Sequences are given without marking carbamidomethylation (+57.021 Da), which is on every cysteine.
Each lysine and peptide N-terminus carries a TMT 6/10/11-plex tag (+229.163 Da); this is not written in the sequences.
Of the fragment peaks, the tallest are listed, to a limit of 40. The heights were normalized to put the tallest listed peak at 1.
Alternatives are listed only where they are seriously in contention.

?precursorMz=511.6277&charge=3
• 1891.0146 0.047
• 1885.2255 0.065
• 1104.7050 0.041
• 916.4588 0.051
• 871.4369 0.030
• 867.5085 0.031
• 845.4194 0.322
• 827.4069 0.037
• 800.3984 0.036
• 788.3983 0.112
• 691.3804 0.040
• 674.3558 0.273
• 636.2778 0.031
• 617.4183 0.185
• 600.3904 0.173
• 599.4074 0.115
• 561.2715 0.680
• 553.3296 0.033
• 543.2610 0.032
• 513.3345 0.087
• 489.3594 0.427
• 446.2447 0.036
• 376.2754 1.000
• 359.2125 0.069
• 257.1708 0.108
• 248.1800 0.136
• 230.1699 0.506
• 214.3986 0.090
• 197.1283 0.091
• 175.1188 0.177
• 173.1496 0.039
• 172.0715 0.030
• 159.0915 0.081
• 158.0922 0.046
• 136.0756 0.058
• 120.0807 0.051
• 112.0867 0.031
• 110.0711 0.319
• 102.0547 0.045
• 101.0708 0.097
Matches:
  ESDLNGAQIK	0.99
Chemical formula: C60[13C]8H115N15[15N]2O22
Precursor error: +0.1 ppm
Backbone bonds with an ion: 9 of 9
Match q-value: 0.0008
Peaks accounted for:
101.0708  Q immonium
102.0547  E immonium
172.0715  int NG
230.1699  cleaved tag
359.2125  b1
376.2754  y1
446.2447  b2
489.3594  y2
543.2610  b3-18
561.2715  b3
599.4074  y3-18
600.3904  y3-17
617.4183  y3
674.3558  b4
788.3983  b5
827.4069  b6-18
845.4194  b6
916.4588  b7

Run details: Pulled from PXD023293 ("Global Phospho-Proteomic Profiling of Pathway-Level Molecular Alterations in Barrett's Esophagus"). Sample: Homo sapiens. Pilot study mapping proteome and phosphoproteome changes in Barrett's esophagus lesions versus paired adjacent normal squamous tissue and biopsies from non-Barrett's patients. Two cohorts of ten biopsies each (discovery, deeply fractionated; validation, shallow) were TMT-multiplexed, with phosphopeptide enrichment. The sample: material: esophageal biopsy; multiplexed: Barrett's esophagus, paired adjacent normal and non-Barrett's control biopsies. Proteolysis: trypsin. The spectra were recorded on Q Exactive HF-X. Fragment peaks have been charge-reduced to 1+ wherever their charge could be determined.